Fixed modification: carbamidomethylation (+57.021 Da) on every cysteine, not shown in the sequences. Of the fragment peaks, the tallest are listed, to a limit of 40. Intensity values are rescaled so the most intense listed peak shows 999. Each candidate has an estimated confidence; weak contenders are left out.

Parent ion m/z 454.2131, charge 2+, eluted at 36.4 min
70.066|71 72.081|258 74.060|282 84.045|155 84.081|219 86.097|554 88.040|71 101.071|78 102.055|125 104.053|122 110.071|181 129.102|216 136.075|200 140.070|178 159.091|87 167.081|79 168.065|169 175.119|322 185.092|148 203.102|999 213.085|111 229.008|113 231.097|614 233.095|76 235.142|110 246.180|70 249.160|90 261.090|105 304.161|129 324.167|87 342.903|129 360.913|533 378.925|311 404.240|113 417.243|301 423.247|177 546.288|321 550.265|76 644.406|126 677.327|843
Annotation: y1 +R (175.119) | y2 +E (304.161) | y3 +I (417.243) | y4 +E (546.288) | y5 +M (677.327) | b2 +TE (231.097) | b2-H2O (213.085) | a1 (74.060) | a2 (203.102) | internal EM-CO (233.095) | internal EM (261.090) | imm(E-H2O) (84.045) | imm(L/I) (86.097) | imm(E) (102.055) | imm(M) (104.053)
Candidate: TEMEIER - almost certain
Modifications: none | Calculated mass: 906.4117 Da | Bond coverage: 5 of 6 | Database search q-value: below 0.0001 | Organism: Bacillus atrophaeus | Precursor neutral mass: 906.412 Da | Stretches of unproven order: T1-E2

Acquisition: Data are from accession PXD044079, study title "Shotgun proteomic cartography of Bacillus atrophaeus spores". Taxon: Bacillus atrophaeus ATCC 9372. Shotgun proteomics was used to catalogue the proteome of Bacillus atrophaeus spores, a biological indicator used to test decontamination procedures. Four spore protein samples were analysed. The sample: strain: ATCC 9372; material: spores; extract: SDS-PAGE single band, trypsin digest. Peptides were generated by digestion with trypsin. The instrument used was Q Exactive HF.